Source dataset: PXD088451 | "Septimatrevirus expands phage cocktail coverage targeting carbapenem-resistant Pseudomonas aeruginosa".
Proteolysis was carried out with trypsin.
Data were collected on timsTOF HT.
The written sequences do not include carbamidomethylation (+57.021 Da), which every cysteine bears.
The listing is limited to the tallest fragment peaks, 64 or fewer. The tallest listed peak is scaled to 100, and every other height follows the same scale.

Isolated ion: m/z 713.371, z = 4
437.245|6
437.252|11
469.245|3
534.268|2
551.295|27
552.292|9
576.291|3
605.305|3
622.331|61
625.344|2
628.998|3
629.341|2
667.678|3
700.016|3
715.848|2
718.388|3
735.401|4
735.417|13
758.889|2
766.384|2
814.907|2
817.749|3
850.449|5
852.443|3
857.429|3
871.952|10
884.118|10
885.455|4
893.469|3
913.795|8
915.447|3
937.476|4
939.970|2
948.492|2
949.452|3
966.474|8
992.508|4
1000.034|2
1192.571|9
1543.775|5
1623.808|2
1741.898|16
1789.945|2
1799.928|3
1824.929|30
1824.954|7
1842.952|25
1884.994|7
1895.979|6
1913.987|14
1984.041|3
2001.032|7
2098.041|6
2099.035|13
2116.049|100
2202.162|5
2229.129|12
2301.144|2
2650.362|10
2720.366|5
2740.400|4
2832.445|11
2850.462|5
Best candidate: ISSLHWQNPEITHVVTASDIANYVR - 99%
Calculated monoisotopic mass: 2849.4460 Da; Bond coverage: 13 of 24; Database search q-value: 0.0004
Fragment annotation: y3 (437.25) | y8++ (469.25) | y4-NH3 (534.27) | y4 (551.30) | y5-NH3 (605.31) | y5 (622.33) | y17+++ (629.00) | b18+++ (667.68) | y6-NH3 (718.39) | y6 (735.42) | y7 (850.45) | b7 (852.44) | y23+++ (884.12) | y16-H2O++ (885.46) | y8 (937.48) | b17-H2O++ (948.49) | b8-NH3 (949.45) | b8 (966.47) | b18-NH3++ (992.51) | y18++ (1000.03) | b10 (1192.57) | b13 (1543.78) | b15 (1741.90) | b16-H2O (1824.93) | b16 (1842.95) | y17 (1884.99) | b17-H2O (1895.98) | b17 (1913.99) | b18 (2001.03) | b19-H2O (2098.04) | b19-NH3 (2099.04) | b19 (2116.05) | b20 (2229.13) | y23 (2650.36) | y24-NH3 (2720.37) | parent (2850.46)